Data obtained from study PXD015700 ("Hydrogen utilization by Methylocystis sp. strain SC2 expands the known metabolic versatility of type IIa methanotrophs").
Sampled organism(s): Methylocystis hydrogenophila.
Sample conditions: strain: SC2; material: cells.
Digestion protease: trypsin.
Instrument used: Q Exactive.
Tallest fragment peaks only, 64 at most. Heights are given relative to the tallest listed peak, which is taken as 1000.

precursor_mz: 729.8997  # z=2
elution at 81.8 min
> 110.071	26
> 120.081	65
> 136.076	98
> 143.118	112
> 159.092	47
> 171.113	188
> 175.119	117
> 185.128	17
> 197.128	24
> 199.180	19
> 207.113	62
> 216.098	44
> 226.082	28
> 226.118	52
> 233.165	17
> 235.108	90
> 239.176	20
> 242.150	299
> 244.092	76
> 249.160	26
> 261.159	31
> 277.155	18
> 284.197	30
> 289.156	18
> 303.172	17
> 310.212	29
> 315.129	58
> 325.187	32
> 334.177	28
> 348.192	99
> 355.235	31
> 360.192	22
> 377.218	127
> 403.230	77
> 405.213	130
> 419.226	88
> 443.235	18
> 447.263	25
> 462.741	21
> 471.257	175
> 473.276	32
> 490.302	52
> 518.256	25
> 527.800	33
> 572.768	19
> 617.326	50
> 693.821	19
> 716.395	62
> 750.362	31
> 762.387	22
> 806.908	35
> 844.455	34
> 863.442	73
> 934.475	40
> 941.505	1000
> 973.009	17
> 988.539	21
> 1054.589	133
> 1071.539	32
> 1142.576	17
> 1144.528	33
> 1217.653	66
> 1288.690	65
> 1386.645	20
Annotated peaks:
175.119	y1 +R
403.230	y3 +ID
518.256	y4 +D
617.326	y5 +V
716.395	y6 +V
844.455	y7 +Q
941.505	y8 +P
471.257	y8(2+)
1054.589	y9 +L
527.800	y9(2+)
1217.653	y10 +Y
1288.690	y11 +A
171.113	b2 +AV
242.150	b3 +A
405.213	b4 +Y
462.741	y8-NH3(2+)
143.118	a2
377.218	a4
207.113	int(AY-CO)
226.118	int(PQ)
235.108	int(AY)
249.160	int(YL-CO)
277.155	int(YL)
325.187	int(PQV)
334.177	int(VAY)
348.192	int(AYL)
447.263	int(VAYL)
136.076	Imm-Y
Possible identities:
#1 AVAYLPQVVDIDR - 99%
Modifications: none
Calculated monoisotopic mass: 1457.7878 Da
Mass error: -2.0 ppm
Intensity explained: 73%
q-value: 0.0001
Observed mass: 1457.785 Da
Order not fixed by the main ion series: A1-V2, I11-D12